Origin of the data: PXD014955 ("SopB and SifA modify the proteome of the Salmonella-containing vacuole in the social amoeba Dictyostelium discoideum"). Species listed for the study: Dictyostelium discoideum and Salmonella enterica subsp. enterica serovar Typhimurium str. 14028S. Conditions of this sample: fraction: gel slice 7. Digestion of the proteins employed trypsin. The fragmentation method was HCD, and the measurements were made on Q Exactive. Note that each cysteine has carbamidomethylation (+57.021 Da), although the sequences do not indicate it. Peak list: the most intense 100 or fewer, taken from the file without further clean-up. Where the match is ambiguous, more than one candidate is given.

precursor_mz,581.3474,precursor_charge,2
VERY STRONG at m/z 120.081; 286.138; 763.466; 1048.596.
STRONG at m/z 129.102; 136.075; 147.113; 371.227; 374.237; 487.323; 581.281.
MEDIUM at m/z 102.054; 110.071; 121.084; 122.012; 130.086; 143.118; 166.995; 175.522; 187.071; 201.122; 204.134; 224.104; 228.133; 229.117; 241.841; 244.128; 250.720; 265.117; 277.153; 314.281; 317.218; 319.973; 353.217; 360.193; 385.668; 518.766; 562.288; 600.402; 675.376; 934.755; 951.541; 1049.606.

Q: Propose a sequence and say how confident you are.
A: IN(+0.98)GIYLINIK
ID confidence: confident
Competing matches: none

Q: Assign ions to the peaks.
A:
129.102 → y1-H2O
130.086 → y1-NH3
136.075 → imm. Y
147.113 → y1
201.122 → a2
228.133 → internal IN
229.117 → b2
277.153 → internal IY
286.138 → b3
374.237 → y3
487.323 → y4
562.288 → b5
600.402 → y5
675.376 → b6
763.466 → y6
1048.596 → y9
1049.606 → y9 13C